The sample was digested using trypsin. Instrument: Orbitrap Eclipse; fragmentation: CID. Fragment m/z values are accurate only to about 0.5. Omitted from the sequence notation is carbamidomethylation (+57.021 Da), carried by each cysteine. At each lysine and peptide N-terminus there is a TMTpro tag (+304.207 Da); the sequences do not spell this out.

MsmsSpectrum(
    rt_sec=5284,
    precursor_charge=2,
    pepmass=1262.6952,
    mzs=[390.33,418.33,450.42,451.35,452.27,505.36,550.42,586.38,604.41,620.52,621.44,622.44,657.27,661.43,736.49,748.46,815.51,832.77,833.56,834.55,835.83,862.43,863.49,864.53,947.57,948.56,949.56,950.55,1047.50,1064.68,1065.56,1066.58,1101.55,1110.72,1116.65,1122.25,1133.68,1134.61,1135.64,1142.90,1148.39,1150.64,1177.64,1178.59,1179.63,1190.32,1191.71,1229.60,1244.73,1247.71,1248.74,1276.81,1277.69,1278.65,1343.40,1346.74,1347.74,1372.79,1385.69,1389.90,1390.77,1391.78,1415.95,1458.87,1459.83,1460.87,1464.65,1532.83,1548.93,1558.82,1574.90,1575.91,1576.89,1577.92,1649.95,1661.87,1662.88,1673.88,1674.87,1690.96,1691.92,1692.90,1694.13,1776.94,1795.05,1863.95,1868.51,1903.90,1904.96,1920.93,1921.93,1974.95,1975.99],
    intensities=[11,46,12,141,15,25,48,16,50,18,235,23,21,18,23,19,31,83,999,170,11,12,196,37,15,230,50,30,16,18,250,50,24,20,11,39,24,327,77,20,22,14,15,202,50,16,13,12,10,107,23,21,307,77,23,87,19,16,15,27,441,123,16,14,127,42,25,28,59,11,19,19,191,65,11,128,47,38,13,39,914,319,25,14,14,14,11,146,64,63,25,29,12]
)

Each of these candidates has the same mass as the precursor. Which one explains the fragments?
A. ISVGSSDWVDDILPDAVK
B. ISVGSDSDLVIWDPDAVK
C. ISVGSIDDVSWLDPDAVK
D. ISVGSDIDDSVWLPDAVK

B: ISVGSDSDLVIWDPDAVK. How many b and y ions does each candidate match? 19 for A, 30 for B, 23 for C and 19 for D.

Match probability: 99%
Explained peaks:
a1	390.33
b1	418.33
y1	451.35
y1 iso1	452.27
b2	505.36
y2	550.42
y3	621.44
y3 iso1	622.44
y4	736.49
b5	748.46
y5-H2O	815.51
y5	833.56
y5 iso1	834.55
b6	863.49
b6 iso1	864.53
y6	948.56
y6 iso1	949.56
b7	950.55
b8	1065.56
b8 iso1	1066.58
y7	1134.61
y7 iso1	1135.64
b9	1178.59
b9 iso1	1179.63
y8	1247.71
y8 iso1	1248.74
b10	1277.69
b10 iso1	1278.65
y9	1346.74
y9 iso1	1347.74
b11-H2O	1372.79
b11	1390.77
b11 iso1	1391.78
y10	1459.83
y10 iso1	1460.87
a12	1548.93
b12-H2O	1558.82
b12	1576.89
b12 iso1	1577.92
y12	1661.87
y12 iso1	1662.88
b13-H2O	1673.88
b13-H2O iso1	1674.87
b13	1691.92
b13 iso1	1692.90
b15	1903.90
b15 iso1	1904.96
y15	1920.93
y15 iso1	1921.93
b16	1974.95
b16 iso1	1975.99